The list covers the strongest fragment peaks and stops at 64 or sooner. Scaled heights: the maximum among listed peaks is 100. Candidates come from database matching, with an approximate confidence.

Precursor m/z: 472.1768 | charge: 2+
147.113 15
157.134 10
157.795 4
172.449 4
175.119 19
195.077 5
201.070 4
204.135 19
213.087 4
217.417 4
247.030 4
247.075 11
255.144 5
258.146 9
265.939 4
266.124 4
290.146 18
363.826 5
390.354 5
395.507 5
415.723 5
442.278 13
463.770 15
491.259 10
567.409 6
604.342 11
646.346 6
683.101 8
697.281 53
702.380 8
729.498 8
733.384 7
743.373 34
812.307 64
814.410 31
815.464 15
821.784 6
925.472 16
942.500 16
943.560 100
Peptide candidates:
1) MDYEDDR (secure, 98%)
Modifications: none
Molecular formula: C37H54N10O17S
Calculated monoisotopic mass: 942.3389 Da
Matched intensity: 28%
Bond coverage: 4 of 6
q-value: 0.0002
Interpreted peaks:
175.12 → y1
290.15 → y2
697.28 → y5
812.31 → y6
247.08 → b2

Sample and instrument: Material from Mus musculus was analysed. The sample: material: RNA pull-down eluate from differentiated neuronal cell lysate; extract: desthiobiotinylated RNA affinity purification. Proteolysis was carried out with trypsin. Mass spectrometer: Q Exactive HF. The peak lists were processed by MaxQuant, which moves fragments of known charge to their 1+ m/z.